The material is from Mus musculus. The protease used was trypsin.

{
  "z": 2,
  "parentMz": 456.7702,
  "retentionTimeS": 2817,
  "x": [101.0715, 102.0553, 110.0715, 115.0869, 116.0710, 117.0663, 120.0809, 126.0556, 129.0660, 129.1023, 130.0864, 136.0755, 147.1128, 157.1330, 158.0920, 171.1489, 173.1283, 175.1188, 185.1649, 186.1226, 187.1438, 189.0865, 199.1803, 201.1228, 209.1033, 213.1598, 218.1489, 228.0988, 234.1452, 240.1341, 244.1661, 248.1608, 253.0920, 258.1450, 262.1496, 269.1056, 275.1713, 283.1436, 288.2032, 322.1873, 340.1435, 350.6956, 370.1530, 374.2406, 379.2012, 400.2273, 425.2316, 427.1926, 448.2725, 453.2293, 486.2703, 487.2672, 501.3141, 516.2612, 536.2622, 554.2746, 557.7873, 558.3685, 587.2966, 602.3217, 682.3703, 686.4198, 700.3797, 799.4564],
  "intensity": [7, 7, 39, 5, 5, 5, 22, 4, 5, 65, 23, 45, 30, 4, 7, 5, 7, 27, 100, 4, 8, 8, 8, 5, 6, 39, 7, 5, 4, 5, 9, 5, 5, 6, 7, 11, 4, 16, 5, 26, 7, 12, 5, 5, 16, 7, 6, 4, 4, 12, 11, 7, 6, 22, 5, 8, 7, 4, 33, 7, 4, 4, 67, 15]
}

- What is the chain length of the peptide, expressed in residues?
  It has 8 residues.

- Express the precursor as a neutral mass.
  The calculation (m/z − 1.00728) × 2 returns 911.526 Da.

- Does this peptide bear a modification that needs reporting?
  No modification to report.

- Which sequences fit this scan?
  LVIAHMTK [very high]

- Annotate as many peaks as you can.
  110.0715 -> imm H; 129.1023 -> y1-H2O; 130.0864 -> y1-NH3; 147.1128 -> y1; 185.1649 -> a2; 209.1033 -> AH internal; 213.1598 -> b2; 248.1608 -> y2; 269.1056 -> HM internal; 322.1873 -> IAH internal; 340.1435 -> AHM internal; 350.6956 -> y6^2; 370.1530 -> HMT internal; 379.2012 -> y3; 400.2273 -> y7^2; 453.2293 -> IAHM internal; 516.2612 -> y4; 587.2966 -> y5; 682.3703 -> y6-H2O; 700.3797 -> y6; 799.4564 -> y7